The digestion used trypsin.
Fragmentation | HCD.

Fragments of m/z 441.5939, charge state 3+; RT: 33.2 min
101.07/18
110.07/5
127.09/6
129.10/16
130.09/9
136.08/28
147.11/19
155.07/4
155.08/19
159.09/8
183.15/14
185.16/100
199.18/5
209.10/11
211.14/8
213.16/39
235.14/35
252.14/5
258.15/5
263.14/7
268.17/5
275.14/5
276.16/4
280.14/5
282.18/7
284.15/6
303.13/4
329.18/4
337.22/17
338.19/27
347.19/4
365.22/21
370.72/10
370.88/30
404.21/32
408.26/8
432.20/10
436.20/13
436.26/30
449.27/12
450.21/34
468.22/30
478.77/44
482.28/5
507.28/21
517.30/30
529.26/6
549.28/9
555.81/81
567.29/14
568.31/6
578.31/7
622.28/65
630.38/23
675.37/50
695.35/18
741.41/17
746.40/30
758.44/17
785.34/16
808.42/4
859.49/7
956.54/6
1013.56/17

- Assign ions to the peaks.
  147.11 [y1 +K]; 449.27 [y4 +SSK]; 578.31 [y5 +E]; 675.37 [y6 +P]; 338.19 [y6^2+]; 746.40 [y7 +A]; 859.49 [y8 +I]; 956.54 [y9 +P]; 478.77 [y9^2+]; 1013.56 [y10 +G]; 507.28 [y10^2+]; 555.81 [y11^2+ +P]; 370.88 [y11^3+]; 213.16 [b2 +VL]; 129.10 [y1-18]; 130.09 [y1-17]; 329.18 [y6-18^2+]; 185.16 [a2]; 127.09 [int(PG-28)]; 155.08 [int(PG)]; 183.15 [int(LP-28)]; 211.14 [int(LP)]; 252.14 [int(PGP)]; 268.17 [int(LPG)]; 282.18 [int(PIA)]; 365.22 [int(LPGP)]; 436.26 [int(PGPIA)]; 529.26 [int(PESSK)]

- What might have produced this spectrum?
  VLPGPIAPESSKK
Chance of being right: 0.99